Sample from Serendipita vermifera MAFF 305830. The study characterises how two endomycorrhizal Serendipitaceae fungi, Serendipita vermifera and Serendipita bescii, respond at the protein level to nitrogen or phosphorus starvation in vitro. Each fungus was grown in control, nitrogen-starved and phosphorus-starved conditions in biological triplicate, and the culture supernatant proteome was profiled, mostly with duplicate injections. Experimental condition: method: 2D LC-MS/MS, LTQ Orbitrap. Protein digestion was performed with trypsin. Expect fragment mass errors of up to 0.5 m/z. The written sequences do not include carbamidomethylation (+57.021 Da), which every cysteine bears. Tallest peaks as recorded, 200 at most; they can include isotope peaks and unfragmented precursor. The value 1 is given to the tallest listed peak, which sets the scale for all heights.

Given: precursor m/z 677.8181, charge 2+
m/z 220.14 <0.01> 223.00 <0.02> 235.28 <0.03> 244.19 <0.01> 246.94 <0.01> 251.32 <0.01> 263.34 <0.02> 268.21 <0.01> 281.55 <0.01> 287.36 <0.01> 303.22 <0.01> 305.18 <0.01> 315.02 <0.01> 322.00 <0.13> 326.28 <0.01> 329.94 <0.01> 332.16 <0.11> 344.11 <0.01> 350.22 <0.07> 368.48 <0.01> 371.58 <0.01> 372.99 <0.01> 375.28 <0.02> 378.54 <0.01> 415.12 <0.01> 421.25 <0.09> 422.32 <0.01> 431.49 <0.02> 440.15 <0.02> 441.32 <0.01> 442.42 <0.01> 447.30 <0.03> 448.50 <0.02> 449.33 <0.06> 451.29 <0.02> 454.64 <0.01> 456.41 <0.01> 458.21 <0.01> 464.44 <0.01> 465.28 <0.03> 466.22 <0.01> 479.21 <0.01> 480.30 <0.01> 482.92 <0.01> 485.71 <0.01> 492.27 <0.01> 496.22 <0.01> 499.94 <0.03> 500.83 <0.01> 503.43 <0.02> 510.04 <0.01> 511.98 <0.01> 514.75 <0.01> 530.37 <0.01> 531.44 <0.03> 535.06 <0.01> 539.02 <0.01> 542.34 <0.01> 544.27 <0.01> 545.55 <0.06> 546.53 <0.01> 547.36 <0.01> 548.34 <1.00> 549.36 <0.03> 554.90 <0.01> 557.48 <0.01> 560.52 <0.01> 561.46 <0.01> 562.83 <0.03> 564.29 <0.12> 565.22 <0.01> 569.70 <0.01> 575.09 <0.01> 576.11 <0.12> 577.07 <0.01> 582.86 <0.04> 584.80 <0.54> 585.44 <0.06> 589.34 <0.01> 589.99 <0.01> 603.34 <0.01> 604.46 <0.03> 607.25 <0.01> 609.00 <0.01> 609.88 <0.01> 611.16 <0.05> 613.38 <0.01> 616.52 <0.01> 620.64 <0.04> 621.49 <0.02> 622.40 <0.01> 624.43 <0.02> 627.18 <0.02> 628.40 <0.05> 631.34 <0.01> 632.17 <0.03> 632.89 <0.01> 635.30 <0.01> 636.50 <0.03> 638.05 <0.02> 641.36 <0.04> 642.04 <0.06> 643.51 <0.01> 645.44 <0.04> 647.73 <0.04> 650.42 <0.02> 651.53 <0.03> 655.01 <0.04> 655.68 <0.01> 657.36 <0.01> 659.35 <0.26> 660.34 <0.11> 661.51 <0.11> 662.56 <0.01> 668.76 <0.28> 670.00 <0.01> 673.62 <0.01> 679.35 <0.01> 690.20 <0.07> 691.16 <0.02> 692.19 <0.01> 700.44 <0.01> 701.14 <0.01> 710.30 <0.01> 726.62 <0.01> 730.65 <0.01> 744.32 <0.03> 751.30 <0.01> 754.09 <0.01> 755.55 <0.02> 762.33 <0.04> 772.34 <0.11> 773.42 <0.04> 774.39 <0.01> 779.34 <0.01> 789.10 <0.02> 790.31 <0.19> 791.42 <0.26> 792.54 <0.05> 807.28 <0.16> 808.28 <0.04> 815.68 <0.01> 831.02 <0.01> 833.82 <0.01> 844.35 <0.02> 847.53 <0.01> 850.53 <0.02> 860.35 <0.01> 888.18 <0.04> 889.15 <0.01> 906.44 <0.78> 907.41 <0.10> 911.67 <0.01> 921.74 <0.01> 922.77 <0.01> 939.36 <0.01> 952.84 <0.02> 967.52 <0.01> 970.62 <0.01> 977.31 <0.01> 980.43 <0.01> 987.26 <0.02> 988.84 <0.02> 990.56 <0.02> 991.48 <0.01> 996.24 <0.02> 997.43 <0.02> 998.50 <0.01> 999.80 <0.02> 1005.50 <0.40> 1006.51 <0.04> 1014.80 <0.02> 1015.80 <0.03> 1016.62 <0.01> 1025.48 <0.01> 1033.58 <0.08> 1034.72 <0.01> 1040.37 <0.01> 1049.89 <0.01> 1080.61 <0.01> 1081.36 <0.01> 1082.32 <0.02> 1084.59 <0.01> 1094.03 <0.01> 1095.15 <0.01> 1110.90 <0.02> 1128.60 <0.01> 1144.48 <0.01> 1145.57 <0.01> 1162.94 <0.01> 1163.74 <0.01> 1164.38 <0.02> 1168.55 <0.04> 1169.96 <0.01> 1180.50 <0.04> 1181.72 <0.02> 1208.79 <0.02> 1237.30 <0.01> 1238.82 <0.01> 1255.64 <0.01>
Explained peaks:
451.29,y3 +EFR
548.34,y4 +P
791.42,y6 +NE
906.44,y7 +D
1005.50,y8 +V
1168.55,y9 +Y
584.80,y9^2
628.40,y10^2 +S
350.22,b3 +VSY
449.33,b4 +V
564.29,b5 +D
807.28,b7 +NE
1033.58,b9 +PE
1180.50,b10 +F
659.35,y5-H2O
332.16,b3-H2O
790.31,b7-NH3
421.25,a4
668.76,precursor-H2O^2
549.36,y4 iso1
565.22,b5 iso1
792.54,y6 iso1
808.28,b7 iso1
907.41,y7 iso1
1006.51,y8 iso1
1034.72,b9 iso1
Candidate peptides:
1. VSYVDNEPEFR, probability 99%
Modified residues: none | Elemental formula: C60H87N15O21 | Bonds covered: 9 of 10 | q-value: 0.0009